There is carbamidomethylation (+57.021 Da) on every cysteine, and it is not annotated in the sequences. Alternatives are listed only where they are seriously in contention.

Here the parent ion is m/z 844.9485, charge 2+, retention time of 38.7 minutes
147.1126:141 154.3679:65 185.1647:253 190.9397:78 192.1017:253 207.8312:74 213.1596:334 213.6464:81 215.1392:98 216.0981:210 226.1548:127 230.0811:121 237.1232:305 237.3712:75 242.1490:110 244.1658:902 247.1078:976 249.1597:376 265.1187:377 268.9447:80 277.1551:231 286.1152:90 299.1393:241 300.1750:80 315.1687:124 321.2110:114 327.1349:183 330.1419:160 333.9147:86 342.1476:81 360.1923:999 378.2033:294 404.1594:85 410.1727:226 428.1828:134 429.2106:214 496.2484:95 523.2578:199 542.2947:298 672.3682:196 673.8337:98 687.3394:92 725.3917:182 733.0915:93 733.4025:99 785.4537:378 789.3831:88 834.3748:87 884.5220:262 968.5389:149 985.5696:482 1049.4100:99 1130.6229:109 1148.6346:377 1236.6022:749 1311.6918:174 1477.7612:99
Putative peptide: YTLYYTVINTNVPK
Estimated confidence: 99%
Error: +0.2 ppm | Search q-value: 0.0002 | From protein: Uncharacterized protein (Fjoh_3246, A5FEV3) | Location: 2052-2065 | Order not shown by the fragments: Y1-T2, N9-V12
Fragment matches:
147.1126 141 y1
154.3679 65 none
185.1647 253 int(VI-CO)
190.9397 78 none
192.1017 253 none
207.8312 74 none
213.1596 334 int(VI)
213.6464 81 none
215.1392 98 int(TL)
216.0981 210 int(NT)
226.1548 127 y2-H2O
230.0811 121 none
237.1232 305 a2
237.3712 75 none
242.1490 110 none
244.1658 902 y2
247.1078 976 b2-H2O
249.1597 376 int(LY-CO)
265.1187 377 b2
268.9447 80 none
277.1551 231 int(LY)
286.1152 90 none
299.1393 241 int(YY-CO)
300.1750 80 none
315.1687 124 int(TNV)
321.2110 114 none
327.1349 183 int(YY)
330.1419 160 int(NTN)
333.9147 86 none
342.1476 81 none
360.1923 999 b3-H2O
378.2033 294 b3
404.1594 85 none
410.1727 226 int(YYT-H2O)
428.1828 134 int(YYT)
429.2106 214 int(NTNV)
496.2484 95 none
523.2578 199 b4-H2O
542.2947 298 none
672.3682 196 y6
673.8337 98 none
687.3394 92 none
725.3917 182 none
733.0915 93 none
733.4025 99 none
785.4537 378 y7
789.3831 88 none
834.3748 87 none
884.5220 262 y8
968.5389 149 y9-NH3
985.5696 482 y9
1049.4100 99 none
1130.6229 109 y10-H2O
1148.6346 377 y10
1236.6022 749 none
1311.6918 174 y11
1477.7612 99 none

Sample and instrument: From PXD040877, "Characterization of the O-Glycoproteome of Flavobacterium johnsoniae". Biological source: Flavobacterium johnsoniae UW101. Conditions of this sample: strain: UW101; extract: SDS-PAGE gel bands, trypsin digest. The digesting enzyme was trypsin. Acquisition instrument: Orbitrap Fusion Lumos.